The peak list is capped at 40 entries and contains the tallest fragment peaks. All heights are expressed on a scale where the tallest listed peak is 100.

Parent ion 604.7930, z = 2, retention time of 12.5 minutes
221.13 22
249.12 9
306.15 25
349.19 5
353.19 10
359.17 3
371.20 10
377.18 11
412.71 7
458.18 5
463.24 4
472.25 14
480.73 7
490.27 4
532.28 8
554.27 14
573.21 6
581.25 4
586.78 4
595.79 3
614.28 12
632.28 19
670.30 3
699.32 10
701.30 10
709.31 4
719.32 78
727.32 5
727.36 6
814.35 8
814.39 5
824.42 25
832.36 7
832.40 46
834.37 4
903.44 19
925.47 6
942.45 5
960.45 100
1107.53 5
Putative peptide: TFGALSC[Carbamidomethyl]THSK, 0.99
Formula: C51H81N15O17S | Error: +4.9 ppm | Bond coverage: 8 of 10 | Observed mass: 1207.571 Da
Assigned peaks:
* 371.20 = y3
* 472.25 = y4
* 632.28 = y5
* 719.32 = y6
* 832.40 = y7
* 903.44 = y8
* 960.45 = y9
* 480.73 = y9²⁺
* 1107.53 = y10
* 554.27 = y10²⁺
* 249.12 = b2
* 306.15 = b3
* 377.18 = b4
* 490.27 = b5
* 353.19 = y3-H2O
* 701.30 = y6-H2O
* 814.39 = y7-H2O
* 942.45 = y9-H2O
* 359.17 = b4-H2O
* 221.13 = a2
* 349.19 = a4
* 595.79 = p-H2O²⁺

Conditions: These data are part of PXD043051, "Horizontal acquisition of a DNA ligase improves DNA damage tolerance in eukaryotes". Organism(s): Adineta vaga. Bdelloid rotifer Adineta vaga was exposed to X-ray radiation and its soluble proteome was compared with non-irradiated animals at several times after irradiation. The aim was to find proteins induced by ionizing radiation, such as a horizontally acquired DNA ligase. The protease used was trypsin. Analysis was carried out on timsTOF Pro.